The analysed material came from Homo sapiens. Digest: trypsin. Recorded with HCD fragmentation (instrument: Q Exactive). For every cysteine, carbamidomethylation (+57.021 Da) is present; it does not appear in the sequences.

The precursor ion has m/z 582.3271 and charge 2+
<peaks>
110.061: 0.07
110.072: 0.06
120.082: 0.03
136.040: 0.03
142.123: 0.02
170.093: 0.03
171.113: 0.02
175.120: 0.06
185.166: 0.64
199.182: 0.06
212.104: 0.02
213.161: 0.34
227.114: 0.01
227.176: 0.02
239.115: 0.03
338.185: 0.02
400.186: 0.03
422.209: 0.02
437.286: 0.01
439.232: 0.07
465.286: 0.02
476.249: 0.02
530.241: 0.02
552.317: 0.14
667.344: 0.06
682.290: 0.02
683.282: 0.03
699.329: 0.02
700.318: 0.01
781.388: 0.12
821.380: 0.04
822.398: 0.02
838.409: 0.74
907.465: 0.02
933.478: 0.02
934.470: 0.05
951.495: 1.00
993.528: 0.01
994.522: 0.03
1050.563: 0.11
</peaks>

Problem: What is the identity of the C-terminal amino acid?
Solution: R (arginine).

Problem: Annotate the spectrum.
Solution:
mz,ion
171.113,int(IG)
175.120,y1
185.166,a2
213.161,b2
338.185,y2
400.186,int(IGND)
422.209,y3-NH3
439.232,y3
476.249,y8²⁺
552.317,y4
667.344,y5
781.388,y6
821.380,y7-NH3
838.409,y7
933.478,y8-H2O
934.470,y8-NH3
951.495,y8
1050.563,y9

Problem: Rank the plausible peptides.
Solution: IVIGNDITYR
Match probability: 99%

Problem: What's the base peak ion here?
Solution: m/z 951.495: y8, the last 8 residues (IGNDITYR), charge 1+.

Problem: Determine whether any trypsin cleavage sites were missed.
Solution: It has none.